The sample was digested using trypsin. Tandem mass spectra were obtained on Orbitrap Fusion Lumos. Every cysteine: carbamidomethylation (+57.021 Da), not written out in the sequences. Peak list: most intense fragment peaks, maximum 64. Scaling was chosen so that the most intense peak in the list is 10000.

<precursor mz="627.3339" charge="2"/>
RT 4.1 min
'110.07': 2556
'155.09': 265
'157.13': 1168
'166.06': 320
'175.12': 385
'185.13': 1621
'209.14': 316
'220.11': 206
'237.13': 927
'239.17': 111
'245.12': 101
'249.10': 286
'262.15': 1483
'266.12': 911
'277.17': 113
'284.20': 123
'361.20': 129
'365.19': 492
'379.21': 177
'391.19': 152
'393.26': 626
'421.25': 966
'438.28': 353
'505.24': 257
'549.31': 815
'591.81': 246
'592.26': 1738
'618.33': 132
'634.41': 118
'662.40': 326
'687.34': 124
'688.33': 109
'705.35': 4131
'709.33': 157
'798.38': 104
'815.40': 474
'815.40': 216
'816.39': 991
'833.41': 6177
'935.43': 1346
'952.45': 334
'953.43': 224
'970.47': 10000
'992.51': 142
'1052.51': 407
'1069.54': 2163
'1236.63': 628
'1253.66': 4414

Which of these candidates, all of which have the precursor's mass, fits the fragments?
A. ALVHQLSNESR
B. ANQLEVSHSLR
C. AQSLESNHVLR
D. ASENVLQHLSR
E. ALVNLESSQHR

Candidate A, ALVHQLSNESR. For the b and y ions, the match counts are 16 for A, 2 for B, 2 for C, 4 for D and 6 for E.

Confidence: very high
Annotated peaks: 970.47 y8; 833.41 y7; 1253.66 precursor; 705.35 y6; 110.07 Imm-H; 1069.54 y9; 592.26 y5; 185.13 b2; 262.15 y2; 157.13 a2; 816.39 y7-NH3; 421.25 b4; 237.13 int(VH); 266.12 int(HQ); 549.31 b5; 393.26 a4; 365.19 int(VHQ); 1052.51 y9-NH3; 175.12 y1; 952.45 y8-H2O; 662.40 b6; 209.14 int(VH-CO); 505.24 y4; 591.81 y10(2+); 815.40 y7-H2O; 379.21 int(HQL); 391.19 y3; 992.51 b9; 618.33 precursor-H2O(2+); 687.34 y6-H2O; 284.20 b3; 634.41 a6; 688.33 y6-NH3; 245.12 y2-NH3